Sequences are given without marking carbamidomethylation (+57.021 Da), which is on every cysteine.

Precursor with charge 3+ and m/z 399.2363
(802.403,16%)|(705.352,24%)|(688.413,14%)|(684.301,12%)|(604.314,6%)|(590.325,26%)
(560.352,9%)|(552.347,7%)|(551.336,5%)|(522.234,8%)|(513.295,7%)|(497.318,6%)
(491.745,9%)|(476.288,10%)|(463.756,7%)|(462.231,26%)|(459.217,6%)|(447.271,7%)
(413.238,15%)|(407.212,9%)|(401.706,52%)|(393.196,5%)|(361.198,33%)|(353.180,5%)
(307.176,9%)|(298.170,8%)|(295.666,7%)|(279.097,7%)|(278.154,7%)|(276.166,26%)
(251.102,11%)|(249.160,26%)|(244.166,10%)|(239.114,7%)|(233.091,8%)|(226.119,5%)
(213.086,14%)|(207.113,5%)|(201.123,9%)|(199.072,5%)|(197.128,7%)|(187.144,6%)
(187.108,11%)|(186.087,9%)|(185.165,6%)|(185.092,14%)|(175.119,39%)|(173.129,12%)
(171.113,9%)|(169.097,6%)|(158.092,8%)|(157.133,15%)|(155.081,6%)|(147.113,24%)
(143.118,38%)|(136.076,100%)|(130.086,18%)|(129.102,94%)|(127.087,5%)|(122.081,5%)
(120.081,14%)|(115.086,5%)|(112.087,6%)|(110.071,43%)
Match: GLVTHQLSGKR [0.99]
Mods: none
Theoretical neutral mass: 1194.6833 Da
Error: +3.1 ppm
Matched intensity: 20%
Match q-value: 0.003
Order taken from the database: G1-L2, V3-T4, S8-K10
Annotated peaks: y1 (175.12), y4 (447.27), y5 (560.35), y6 (688.41), y7++ (413.24), y9++ (513.30), b2 (171.11), y1-NH3 (158.09), a2 (143.12), H immonium (110.07), R-NH3 immonium (112.09)
Further peaks fit a co-eluting peptide: LYDPDKGETR (3+), giving y2 (276.17), y4 (462.23), y5 (590.33), y6 (705.35), y7 (802.40)

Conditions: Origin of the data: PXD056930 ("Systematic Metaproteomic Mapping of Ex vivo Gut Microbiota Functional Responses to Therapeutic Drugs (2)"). Recorded for this sample: organism: human gut metagenome; material: feces (ex vivo cultured gut microbiota). Digestion was done with trypsin. Fragmentation was carried out by HCD, with Orbitrap Exploris 480 as the instrument.